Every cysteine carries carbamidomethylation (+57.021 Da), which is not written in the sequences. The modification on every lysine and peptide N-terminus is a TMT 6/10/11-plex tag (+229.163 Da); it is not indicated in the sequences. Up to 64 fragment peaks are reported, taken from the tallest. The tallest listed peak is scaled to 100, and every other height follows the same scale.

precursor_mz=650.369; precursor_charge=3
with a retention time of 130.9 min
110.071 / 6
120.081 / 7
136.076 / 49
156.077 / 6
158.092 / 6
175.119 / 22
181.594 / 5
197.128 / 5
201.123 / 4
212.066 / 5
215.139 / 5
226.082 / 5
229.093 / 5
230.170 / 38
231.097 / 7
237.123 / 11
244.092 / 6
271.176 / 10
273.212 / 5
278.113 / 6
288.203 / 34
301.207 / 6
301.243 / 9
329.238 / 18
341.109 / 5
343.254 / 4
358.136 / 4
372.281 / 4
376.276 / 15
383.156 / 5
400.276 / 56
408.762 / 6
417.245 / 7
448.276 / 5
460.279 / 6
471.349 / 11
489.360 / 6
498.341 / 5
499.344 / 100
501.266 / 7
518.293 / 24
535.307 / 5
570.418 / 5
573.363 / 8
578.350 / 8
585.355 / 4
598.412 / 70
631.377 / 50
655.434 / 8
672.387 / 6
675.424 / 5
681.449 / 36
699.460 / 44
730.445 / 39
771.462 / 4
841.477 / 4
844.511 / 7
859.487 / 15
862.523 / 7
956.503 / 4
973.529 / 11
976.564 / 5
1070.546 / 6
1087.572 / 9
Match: VAVVTYNNEVITEIR
Assignment confidence: 99%
Mods: only the fixed ones; Molecular formula: C84[13C]4H146N21[15N]O27; Intensity explained: 83%; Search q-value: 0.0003; Measured neutral mass: 1948.085 Da; Order taken from the database: none
Marked peaks:
* 175.119 = y(1) +R
* 288.203 = y(2) +I
* 417.245 = y(3) +E
* 518.293 = y(4) +T
* 631.377 = y(5) +I
* 730.445 = y(6) +V
* 859.487 = y(7) +E
* 973.529 = y(8) +N
* 1087.572 = y(9) +N
* 329.238 = b(1) +V
* 400.276 = b(2) +A
* 499.344 = b(3) +V
* 598.412 = b(4) +V
* 699.460 = b(5) +T
* 862.523 = b(6) +Y
* 976.564 = b(7) +N
* 158.092 = y(1)-NH3
* 271.176 = y(2)-NH3
* 501.266 = y(4)-NH3
* 841.477 = y(7)-H2O
* 956.503 = y(8)-NH3
* 1070.546 = y(9)-NH3
* 681.449 = b(5)-H2O
* 844.511 = b(6)-H2O
* 301.243 = a(1)
* 372.281 = a(2)
* 471.349 = a(3)
* 570.418 = a(4)
* 197.128 = int(IT-H2O)
* 201.123 = int(VT)
* 215.139 = int(IT)
* 226.082 = int(NE-H2O)
* 229.093 = int(NN)
* 231.097 = int(TE)
* 244.092 = int(NE)
* 278.113 = int(YN)
* 358.136 = int(NNE)
* 136.076 = imm Y
* 230.170 = tag ion

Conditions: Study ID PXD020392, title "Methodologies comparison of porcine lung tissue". Taxon: Sus scrofa domesticus. Experimental condition: material: lung tissue; tmt mix: control and hydrogen sulfide inhalation lung samples; fraction: fraction 4. Proteolysis was carried out with trypsin. The fragmentation method was HCD, and the measurements were made on Orbitrap Fusion Lumos.